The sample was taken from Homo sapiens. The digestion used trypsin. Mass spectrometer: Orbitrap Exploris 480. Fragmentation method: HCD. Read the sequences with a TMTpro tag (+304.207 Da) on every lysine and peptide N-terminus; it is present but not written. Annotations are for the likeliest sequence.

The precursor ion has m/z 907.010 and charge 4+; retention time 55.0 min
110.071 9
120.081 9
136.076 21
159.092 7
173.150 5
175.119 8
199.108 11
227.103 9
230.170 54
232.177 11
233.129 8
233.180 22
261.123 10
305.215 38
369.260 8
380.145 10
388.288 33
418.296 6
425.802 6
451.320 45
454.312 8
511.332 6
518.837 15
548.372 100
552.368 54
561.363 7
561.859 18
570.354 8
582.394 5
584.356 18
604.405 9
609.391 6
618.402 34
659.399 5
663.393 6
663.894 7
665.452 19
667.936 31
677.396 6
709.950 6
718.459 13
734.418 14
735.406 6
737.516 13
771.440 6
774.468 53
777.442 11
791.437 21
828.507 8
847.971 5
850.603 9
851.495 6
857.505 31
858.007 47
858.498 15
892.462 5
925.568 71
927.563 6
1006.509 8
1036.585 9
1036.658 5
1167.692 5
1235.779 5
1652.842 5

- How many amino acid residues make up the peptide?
  Its length is 20 residues.

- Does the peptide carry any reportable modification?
  No reportable modification.

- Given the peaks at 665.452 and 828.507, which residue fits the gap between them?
  A residue mass of 163.063, that of tyrosine (Y), matches the observed gap of 163.055.

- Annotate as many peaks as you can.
  451.320: y1 | 552.368: y2 | 665.452: y3 | 828.507: y4 | 925.568: y5 | 851.495: y9(2+) | 737.516: b1 | 369.260: b1(2+) | 850.603: b2 | 425.802: b2(2+) | 454.312: b3(2+) | 1036.658: b4 | 518.837: b4(2+) | 1167.692: b5 | 584.356: b5(2+) | 677.396: b6(2+) | 734.418: b7(2+) | 791.437: b8(2+) | 847.971: b9(2+) | 777.442: internal SEKQ | 136.076: imm(Y) | 159.092: imm(W) | 305.215: tag ion

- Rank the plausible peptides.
  KLGEMWNNLNDSEKQPYITK [firm, 99%]

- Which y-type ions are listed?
  y1, y2, y3, y4, y5 and y9.

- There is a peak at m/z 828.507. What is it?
  The peak at m/z 828.507 is assigned to y4, which represents the last 4 residues (YITK), charge 1+.